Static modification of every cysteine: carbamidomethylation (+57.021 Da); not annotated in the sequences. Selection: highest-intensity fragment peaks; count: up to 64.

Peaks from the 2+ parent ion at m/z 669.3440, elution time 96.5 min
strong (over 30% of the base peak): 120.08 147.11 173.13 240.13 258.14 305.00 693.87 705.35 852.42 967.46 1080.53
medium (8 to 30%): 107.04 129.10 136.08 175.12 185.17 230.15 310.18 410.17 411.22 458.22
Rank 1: GSLLDFFFTYK, probability 99%
Modified residues: none; Molecular formula: C67H92N12O17; Calculated mass: 1336.6703 Da; Explained intensity: 72%; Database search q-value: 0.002; Precursor neutral mass: 1336.673 Da; Residues whose order the peaks leave open: G1-L3
Peak annotations: {"y1": 147.11, "y2": 310.18, "y3": 411.22, "y5": 705.35, "y6": 852.42, "y7": 967.46, "y8": 1080.53, "b3": 258.14, "y1-H2O": 129.10, "b3-H2O": 240.13, "a3": 230.15, "immonium F": 120.08, "immonium Y": 136.08}

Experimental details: Proteolysis: trypsin. Recorded with HCD fragmentation (instrument: Q Exactive HF-X).